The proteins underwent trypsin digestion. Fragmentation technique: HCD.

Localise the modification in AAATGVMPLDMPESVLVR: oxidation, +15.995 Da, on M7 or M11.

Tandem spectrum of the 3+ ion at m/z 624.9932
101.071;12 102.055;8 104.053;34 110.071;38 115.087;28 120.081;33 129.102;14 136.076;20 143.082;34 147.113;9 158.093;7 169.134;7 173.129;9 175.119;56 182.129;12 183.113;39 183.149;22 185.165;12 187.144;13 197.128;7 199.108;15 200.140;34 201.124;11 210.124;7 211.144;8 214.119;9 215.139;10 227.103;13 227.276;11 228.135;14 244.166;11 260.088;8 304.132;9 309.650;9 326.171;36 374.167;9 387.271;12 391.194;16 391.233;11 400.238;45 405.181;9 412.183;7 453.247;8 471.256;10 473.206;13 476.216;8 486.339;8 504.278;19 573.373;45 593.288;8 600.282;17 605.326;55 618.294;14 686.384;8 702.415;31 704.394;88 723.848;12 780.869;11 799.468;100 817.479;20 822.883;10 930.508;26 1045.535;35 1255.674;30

Evidence: y8+ at 930.508, y9+ at 1045.535 and y11+ at 1255.674. Fits M7. Does not fit M11. The modification is on M7: AAATGVM(+15.99)PLDMPESVLVR.

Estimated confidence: confident
Fragment ions:
y7+	799.47
y1+	175.12
y5+	573.37
y7++	400.24
internal PLD	326.17
y9+	1045.54
b2+	143.08
immonium M	104.05
y6+	702.42
y11+	1255.67
a2+	115.09
y8+	930.51
internal PL-CO	183.15
b7-H2O+	600.28
internal PE-CO	199.11
b7+	618.29
internal PE	227.10
internal M(+15.99)PLD	473.21
y3+	387.27
y7-H2O++	391.23
b6+	471.26
internal GVM(+15.99)	304.13
internal TGVM(+15.99)	405.18
b3+	214.12
b6-H2O+	453.25
internal PL	211.14
immonium E	102.06
y4+	486.34
y1-NH3+	158.09